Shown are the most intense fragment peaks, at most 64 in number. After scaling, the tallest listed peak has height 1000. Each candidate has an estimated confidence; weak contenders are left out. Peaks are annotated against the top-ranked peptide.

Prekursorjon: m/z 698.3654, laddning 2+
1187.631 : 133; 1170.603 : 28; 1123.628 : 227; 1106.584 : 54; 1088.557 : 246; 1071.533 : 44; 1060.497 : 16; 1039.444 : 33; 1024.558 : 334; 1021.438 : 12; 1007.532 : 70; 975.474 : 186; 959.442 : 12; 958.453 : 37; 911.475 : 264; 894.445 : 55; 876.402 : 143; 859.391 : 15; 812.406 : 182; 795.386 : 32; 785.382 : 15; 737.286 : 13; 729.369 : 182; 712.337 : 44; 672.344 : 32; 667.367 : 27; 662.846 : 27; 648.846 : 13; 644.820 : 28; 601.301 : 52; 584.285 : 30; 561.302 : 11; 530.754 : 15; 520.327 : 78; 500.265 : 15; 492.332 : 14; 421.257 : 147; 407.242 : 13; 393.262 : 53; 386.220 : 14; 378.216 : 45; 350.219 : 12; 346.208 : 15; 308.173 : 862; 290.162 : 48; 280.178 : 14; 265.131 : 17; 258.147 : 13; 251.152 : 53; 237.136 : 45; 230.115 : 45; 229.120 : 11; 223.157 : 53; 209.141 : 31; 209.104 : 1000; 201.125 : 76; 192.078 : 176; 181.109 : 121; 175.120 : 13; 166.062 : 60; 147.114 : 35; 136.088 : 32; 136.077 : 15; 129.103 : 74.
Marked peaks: y2 = 230.115, y3 = 386.220, y4 = 500.265, y5 = 601.301, y6 = 672.344, y7 = 729.369, y8 = 876.402, y9 = 975.474, y10 = 1088.557, y11 = 1187.631, y12(2+) = 662.846, b2 = 209.104, b3 = 308.173, b4 = 421.257, b5 = 520.327, b6 = 667.367, y5-NH3 = 584.285, y7-NH3 = 712.337, y8-CH4SO = 812.406, y9-CH4SO = 911.475, y9-NH3 = 958.453, y10-CH4SO = 1024.558, y10-NH3 = 1071.533, y11-CH4SO = 1123.628, y11-NH3 = 1170.603, b3-H2O = 290.162, a2 = 181.109, a3 = 280.178, a4 = 393.262, a5 = 492.332, int HV-CO = 209.141, int HV = 237.136, int HVI = 350.219
Best match: AHVIVM[+15.9949]GATNRPN
Probability: 99%
Modifications: oxidation on M6
Formula: C58H98N20O18S
Theoretical neutral mass: 1394.7089 Da
Error: +5.3 ppm
Matched intensity: 81%
Cleavages seen: 11 of 12
Order not fixed by the main ion series: P12-N13

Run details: Derived from Arabidopsis thaliana. Recorded for this sample: strain: Col-0; genotype: wild type; material: seedlings (cotyledons); treatment: lincomycin; time: 6 days after sowing; extract: soluble protein fraction. Enzyme: trypsin. The data come from Q Exactive.